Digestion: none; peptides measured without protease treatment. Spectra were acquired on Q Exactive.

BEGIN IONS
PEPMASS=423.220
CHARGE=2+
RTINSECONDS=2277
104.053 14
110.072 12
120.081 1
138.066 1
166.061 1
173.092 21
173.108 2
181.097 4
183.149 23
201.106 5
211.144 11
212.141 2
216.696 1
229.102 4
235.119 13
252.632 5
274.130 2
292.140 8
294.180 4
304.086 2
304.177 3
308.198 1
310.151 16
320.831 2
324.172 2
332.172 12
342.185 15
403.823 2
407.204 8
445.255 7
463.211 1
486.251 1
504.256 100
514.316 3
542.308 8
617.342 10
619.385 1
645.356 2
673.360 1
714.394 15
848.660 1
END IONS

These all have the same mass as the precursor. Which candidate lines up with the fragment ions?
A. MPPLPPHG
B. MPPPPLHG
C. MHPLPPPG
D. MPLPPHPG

D. The counts of b and y ions that match are 5 for A, 3 for B, 3 for C and 9 for D.

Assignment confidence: confident
What each peak is: y2 at 173.092, y3 at 310.151, y4 at 407.204, y5 at 504.256, y5++ at 252.632, y6 at 617.342, y7 at 714.394, b2 at 229.102, b3 at 342.185, y3-H2O at 292.140, b3-H2O at 324.172, a2 at 201.106, PL-CO internal at 183.149, PL internal at 211.144, PH internal at 235.119, PLP internal at 308.198, PPH internal at 332.172, LPPH internal at 445.255, PLPPH internal at 542.308, imm. M at 104.053, imm. H at 110.072